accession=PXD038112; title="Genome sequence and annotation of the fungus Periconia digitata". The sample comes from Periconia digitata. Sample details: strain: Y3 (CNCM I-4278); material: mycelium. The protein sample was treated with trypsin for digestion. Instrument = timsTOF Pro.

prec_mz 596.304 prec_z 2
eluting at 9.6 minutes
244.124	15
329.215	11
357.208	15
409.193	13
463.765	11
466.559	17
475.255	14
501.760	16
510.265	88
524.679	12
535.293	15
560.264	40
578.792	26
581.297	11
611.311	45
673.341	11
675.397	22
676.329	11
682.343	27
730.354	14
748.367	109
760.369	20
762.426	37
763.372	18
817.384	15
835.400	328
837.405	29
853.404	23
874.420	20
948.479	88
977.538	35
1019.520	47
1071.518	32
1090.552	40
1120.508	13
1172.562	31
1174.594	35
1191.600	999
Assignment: TAAISHTSTFR
Estimated probability: 0.99
PTMs: none | Molecular formula: C51H82N16O17 | Bonds covered: 7 of 10 | Protein: Autophagy-related protein 3 (PDIGIT_LOCUS10440, A0A9W4UKG3) | Protein positions: 17-27 | Observed mass: 1190.593 Da | Stretches of unproven order: S8-R11
Peak annotations:
244.124	15 <b3>
329.215	11 <a4>
357.208	15 <b4>
409.193	13 <y7-H2O^2>
463.765	11 <unknown>
466.559	17 <unknown>
475.255	14 <unknown>
501.760	16 <unknown>
510.265	88 <y4>
524.679	12 <unknown>
535.293	15 <unknown>
560.264	40 <unknown>
578.792	26 <unknown>
581.297	11 <b6>
611.311	45 <y5>
673.341	11 <unknown>
675.397	22 <unknown>
676.329	11 <unknown>
682.343	27 <b7>
730.354	14 <y6-H2O>
748.367	109 <y6>
760.369	20 <unknown>
762.426	37 <unknown>
763.372	18 <unknown>
817.384	15 <y7-H2O>
835.400	328 <y7>
837.405	29 <unknown>
853.404	23 <unknown>
874.420	20 <unknown>
948.479	88 <y8>
977.538	35 <unknown>
1019.520	47 <y9>
1071.518	32 <unknown>
1090.552	40 <y10>
1120.508	13 <unknown>
1172.562	31 <unknown>
1174.594	35 <unknown>
1191.600	999 <precursor>